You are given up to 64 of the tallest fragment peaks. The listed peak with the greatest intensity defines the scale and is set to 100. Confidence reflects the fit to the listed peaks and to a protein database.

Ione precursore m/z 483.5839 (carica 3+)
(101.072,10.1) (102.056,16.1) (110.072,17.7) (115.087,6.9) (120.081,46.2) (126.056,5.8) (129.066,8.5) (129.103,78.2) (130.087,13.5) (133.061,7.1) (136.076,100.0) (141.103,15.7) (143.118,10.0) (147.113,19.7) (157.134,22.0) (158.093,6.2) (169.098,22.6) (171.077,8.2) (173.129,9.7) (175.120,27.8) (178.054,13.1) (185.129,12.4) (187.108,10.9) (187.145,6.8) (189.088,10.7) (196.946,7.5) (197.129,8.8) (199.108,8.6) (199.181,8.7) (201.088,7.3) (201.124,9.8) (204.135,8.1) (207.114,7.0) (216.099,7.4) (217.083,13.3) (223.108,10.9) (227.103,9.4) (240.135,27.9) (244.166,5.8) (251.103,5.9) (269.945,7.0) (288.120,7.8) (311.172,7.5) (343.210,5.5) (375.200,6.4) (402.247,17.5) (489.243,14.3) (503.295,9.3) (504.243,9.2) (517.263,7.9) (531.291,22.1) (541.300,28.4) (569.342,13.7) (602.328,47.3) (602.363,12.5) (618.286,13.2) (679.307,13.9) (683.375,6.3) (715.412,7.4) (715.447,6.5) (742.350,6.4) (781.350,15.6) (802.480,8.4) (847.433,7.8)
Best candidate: SEAAPAAPAAAPPAEK [90%]
Elemental formula: C63H101N17O22
Precursor error: -0.6 ppm
Bonds covered: 5 of 15
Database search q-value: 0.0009
From protein: Histone H1.2 (H1-2, P15864)
Protein's organism: Mus musculus
Neutral mass: 1447.730 Da
Residues whose order the peaks leave open: S1-E2, A4-A9, P12-E15
Annotation: 129.103 is y1-18; 541.300 is y5; 147.113 is y1; 102.056 is E immonium; 130.087 is y1-17; 217.083 is b2; 189.088 is a2; 288.120 is b3; 683.375 is y7

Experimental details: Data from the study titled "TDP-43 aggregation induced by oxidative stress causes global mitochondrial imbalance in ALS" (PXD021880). Organism of origin: Mus musculus. For digestion, trypsin was used. Instrument for these spectra: Q Exactive HF. Peaks come from MaxQuant's processed lists, in which most multiply charged fragments are given as 1+.